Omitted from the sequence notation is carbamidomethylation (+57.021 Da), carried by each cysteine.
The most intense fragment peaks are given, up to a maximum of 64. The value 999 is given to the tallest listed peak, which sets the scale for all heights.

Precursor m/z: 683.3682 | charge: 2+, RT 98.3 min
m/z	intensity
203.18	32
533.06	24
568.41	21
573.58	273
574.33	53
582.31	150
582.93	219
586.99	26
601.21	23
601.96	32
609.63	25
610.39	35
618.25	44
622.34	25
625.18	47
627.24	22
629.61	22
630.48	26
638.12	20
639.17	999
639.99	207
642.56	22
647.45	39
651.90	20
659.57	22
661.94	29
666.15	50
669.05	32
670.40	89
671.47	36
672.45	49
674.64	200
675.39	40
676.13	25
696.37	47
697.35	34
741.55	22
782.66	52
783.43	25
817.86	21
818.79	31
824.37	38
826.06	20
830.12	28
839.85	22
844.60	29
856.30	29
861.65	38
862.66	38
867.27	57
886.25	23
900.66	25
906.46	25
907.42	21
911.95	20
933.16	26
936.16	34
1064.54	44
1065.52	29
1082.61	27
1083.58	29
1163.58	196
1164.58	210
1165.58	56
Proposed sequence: SPVPEDAPLGTVIA
Confidence in the match: very high, 99%
Alternative assignments: nothing close
PTMs: none | Chemical formula: C61H100N14O21 | Monoisotopic mass: 1364.7187 Da | Explained intensity: 16% | From protein: Protocadherin gamma-C3 (PCDHGC3, Q9UN70) | Taxon: Homo sapiens | Precursor neutral mass: 1364.722 Da | Peptide ends: one end was not made by the enzyme | Order not shown by the fragments: S1-V3, P4-D6, P8-L9, G10-V12, I13-A14
Assigned peaks:
203.18,y2
670.40,y7
741.55,y8
1082.61,y11
696.37,b7
906.46,b9
1163.58,b12
674.64,precursor-H2O++
671.47,y7 13C

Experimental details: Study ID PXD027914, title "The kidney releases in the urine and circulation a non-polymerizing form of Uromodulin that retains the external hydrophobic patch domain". The specimen is from Homo sapiens. Experimental condition: method: Orbitrap Fusion Lumos, chymotrypsin digest, CID. Enzymatic digestion was performed using chymotrypsin. Fragmentation method: CID. Expect fragment mass errors of up to 0.5 m/z.